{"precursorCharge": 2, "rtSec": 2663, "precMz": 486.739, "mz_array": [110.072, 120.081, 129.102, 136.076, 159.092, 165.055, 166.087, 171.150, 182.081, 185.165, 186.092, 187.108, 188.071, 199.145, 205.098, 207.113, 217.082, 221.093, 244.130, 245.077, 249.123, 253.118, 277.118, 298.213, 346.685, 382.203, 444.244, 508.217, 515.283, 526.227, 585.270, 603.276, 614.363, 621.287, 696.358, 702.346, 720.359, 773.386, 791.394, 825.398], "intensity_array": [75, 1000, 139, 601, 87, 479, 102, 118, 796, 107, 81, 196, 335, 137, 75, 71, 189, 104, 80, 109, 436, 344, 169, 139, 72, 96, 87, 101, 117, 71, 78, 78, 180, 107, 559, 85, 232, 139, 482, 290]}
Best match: FEDKTVAY
How sure: secure, 99%
Modifications: none
Formula: C45H65N9O15
Calculated mass: 971.4600 Da
Matched intensity: 66%
Taxon: Homo sapiens
Observed mass: 971.463 Da
Order not fixed by the main ion series: D3-T5
Labelled peaks:
| m/z | ion |
|---|---|
| 120.081 | imm(F) |
| 136.076 | imm(Y) |
| 182.081 | y(1) |
| 217.082 | int(ED-28) |
| 244.130 | int(DK) |
| 245.077 | int(ED) |
| 249.123 | a(2) |
| 253.118 | y(2) |
| 277.118 | b(2) |
| 444.244 | int(DKTV) |
| 603.276 | b(5)-18 |
| 621.287 | b(5) |
| 696.358 | y(6) |
| 702.346 | b(6)-18 |
| 720.359 | b(6) |
| 773.386 | b(7)-18 |
| 791.394 | b(7) |
| 825.398 | y(7) |

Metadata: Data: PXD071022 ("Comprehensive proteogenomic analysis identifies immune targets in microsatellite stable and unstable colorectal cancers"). The biological material was derived from Homo sapiens. Recorded for this sample: material: primary tumor tissue (large intestine); clinical group: colorectal adenocarcinoma; extract: HLA class I peptides (W6/32 immunoprecipitation). Protease: none. Spectra were acquired on Orbitrap Ascend.